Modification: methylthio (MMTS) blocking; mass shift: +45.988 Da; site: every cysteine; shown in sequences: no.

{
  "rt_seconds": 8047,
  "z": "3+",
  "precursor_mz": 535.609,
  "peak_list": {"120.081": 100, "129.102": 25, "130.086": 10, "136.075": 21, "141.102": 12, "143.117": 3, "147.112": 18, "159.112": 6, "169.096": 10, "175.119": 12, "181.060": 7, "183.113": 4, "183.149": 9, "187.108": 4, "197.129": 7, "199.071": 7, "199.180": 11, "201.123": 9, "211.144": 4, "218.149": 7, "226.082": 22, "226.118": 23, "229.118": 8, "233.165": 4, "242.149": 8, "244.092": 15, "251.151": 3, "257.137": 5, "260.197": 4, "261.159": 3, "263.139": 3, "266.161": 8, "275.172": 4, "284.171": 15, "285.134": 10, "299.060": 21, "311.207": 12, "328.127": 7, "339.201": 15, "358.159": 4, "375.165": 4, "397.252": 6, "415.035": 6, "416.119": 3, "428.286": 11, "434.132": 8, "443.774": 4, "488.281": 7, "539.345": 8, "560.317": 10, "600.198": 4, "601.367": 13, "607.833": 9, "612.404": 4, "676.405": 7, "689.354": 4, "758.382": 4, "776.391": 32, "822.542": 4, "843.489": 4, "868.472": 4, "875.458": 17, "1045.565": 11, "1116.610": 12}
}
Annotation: y1 147.112; y2 260.197; y3 2+ 159.112; y6 676.405; y8 2+ 443.774; b2 285.134; b3 434.132; y1-H2O 129.102; y1-NH3 130.086; y6-CH4SO 612.404; y8-CH4SO 822.542; b3-H2O 416.119; b5-H2O 600.198; a2 257.137; imm F 120.081
Proposed peptide: HFCPSTPIM(+15.99)LVGLK (80%)
Measured neutral mass: 1603.805 Da

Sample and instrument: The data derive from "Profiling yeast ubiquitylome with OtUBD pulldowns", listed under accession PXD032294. The sample is from Saccharomyces cerevisiae. The proteins underwent trypsin digestion. The peptides were measured on Q Exactive.